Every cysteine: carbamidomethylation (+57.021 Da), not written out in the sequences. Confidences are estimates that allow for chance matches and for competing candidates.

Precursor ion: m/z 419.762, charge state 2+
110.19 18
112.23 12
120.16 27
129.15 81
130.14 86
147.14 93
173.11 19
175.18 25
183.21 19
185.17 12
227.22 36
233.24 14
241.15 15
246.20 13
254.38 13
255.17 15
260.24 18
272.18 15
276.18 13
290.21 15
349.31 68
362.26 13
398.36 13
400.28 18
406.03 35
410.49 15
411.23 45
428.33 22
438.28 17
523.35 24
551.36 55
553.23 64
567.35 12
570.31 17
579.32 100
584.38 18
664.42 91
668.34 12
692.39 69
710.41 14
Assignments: 147.14 y1+ | 260.24 y2+ | 428.33 y4+ | 584.38 y5+ | 349.31 y6++ | 255.17 b2+ | 579.32 b5+ | 692.39 b6+ | 129.15 y1-H2O+ | 567.35 y5-NH3+ | 227.22 a2+
Ranking:
1. [Delta:H(2)C(2)]-DLRPALK, very likely, 85%
Modifications: an acetaldehyde adduct on the N-terminus | Theoretical neutral mass: 837.5072 Da | Explained intensity: 42% | Bonds covered: 5 of 6 | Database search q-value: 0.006 | Order not fixed by the main ion series: P4-A5

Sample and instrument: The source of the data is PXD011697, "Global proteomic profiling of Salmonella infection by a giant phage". The sample analysed here came from Salmonella phage SPN3US. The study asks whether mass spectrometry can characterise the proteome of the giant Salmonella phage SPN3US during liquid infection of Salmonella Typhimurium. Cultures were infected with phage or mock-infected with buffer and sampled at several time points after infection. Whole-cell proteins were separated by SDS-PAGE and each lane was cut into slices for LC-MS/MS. Peptides were generated by digestion with trypsin. Recorded on Orbitrap Fusion Lumos. MS2 resolution: low (0.5 m/z tolerance).